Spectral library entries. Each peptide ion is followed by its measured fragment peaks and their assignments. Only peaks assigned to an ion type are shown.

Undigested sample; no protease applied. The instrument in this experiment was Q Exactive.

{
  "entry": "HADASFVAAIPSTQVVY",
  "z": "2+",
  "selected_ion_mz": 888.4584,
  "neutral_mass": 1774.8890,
  "masses": [157.097,167.082,171.149,182.082,185.092,199.145,209.103,212.103,228.135,230.114,263.139,268.129,281.150,286.140,306.120,311.172,324.130,327.203,329.182,395.168,400.191,414.199,435.709,464.188,482.199,492.252,513.267,601.271,611.257,612.337,629.269,700.344,728.336,781.357,793.410,799.374,842.416,852.398,870.411,906.495,955.497,965.484,983.495,1167.582,1396.699],
  "heights": [1,3,2,3,7,3,6,2,3,7,1,13,3,3,2,1,3,2,7,9,9,47,8,5,5,9,41,2,7,21,11,5,23,2,17,29,8,4,81,3,11,7,100,2,3],
  "ion": ["internal-PS-CO","internal-PS-H2O","internal-VV-CO","y_1","internal-PS","internal-VV","b_2","internal-TQ-H2O","internal-QV","internal-TQ","y_2-H2O","internal-PST-H2O","y_2","internal-PST","b_3-H2O","internal-TQV-H2O","b_3","internal-QVV","internal-TQV","b_4","b_8^2","internal-PSTQ","b_9^2","b_5-H2O","b_5","b_10^2","internal-PSTQV","a_6","b_6-H2O","internal-PSTQVV","b_6","a_7","b_7","b_8-H2O","y_7","b_8","a_9","b_9-H2O","b_9","y_8","a_10","b_10-H2O","b_10","b_12","b_14"]
}
Conf.: 90%

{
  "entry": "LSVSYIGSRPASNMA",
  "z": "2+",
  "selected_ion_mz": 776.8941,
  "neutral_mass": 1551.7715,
  "masses": [159.113,169.097,173.129,183.113,187.108,201.123,202.082,221.095,223.107,249.160,251.103,256.129,274.140,277.155,282.182,346.177,364.186,369.214,370.173,387.224,532.276,550.288,590.259,746.360,833.395,872.406,890.416,963.525,985.489,986.473,1003.499,1166.565,1235.588,1253.596,1304.697,1332.692,1352.656,1439.697],
  "heights": [6,3,7,4,10,13,2,4,6,4,7,7,6,1,15,5,5,9,2,4,8,3,9,5,14,3,100,13,2,4,60,25,3,44,2,6,8,4],
  "ion": ["internal-SV-CO","internal-PA","a_2","b_2-H2O","internal-SV","b_2","internal-SN","y_2","internal-SY-CO","internal-YI-CO","internal-SY","internal-PAS","internal-SVS","internal-YI","b_3-H2O","internal-SYI-H2O","internal-SYI","b_4-H2O","internal-PASN","b_4","b_5-H2O","b_5","y_6","y_7","y_8","y_9-H2O","y_9","b_9","y_10-H2O","y_10-NH3","y_10","y_11","y_12-H2O","y_12","a_13","b_13","y_13","y_14"]
}
Conf.: 99%

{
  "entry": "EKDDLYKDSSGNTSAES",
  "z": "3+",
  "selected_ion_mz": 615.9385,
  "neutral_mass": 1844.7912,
  "masses": [159.077,171.077,173.092,189.087,201.087,217.082,235.092,240.134,258.145,288.119,344.146,355.161,373.173,470.188,488.201,583.273,601.287,667.798,676.806,727.320,746.337,761.838,764.345,770.837],
  "heights": [6,11,9,5,35,100,8,41,9,11,10,19,9,31,11,19,15,9,10,8,11,7,8,9],
  "ion": ["internal-SA","internal-TS-H2O","internal-AE-CO","internal-TS","internal-AE","y_2-H2O","y_2","b_2-H2O","b_2","y_3-H2O","internal-DDL","b_3-H2O","b_3","b_4-H2O","b_4","b_5-H2O","b_5","b_12-H2O^2","b_12^2","b_13^2","b_6-H2O","b_14-H2O^2","b_6","b_14^2"]
}
Conf.: 99%

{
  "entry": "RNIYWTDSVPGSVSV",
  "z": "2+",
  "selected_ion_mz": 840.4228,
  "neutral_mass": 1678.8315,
  "masses": [159.092,187.108,205.119,224.103,226.119,242.113,244.129,341.182,428.215,509.742,527.284,545.294,705.385,733.380,834.432,932.435,949.452,1018.474,1036.486,1107.559,1117.548,1135.555,1289.626,1358.650,1376.663],
  "heights": [3,17,20,39,3,26,3,19,16,3,6,69,6,11,6,3,36,19,46,100,7,92,3,7,11],
  "ion": ["imm W","y_2-H2O","y_2","internal-PGS-H2O","internal-GSV-H2O","internal-PGS","internal-GSV","internal-SVPG","internal-PGSVS","b_8-H2O^2","y_6-H2O","y_6","a_5","b_5","b_6","b_7-NH3","b_7","b_8-H2O","b_8","a_9","b_9-H2O","b_9","b_11","b_12-H2O","b_12"]
}
Conf.: 99%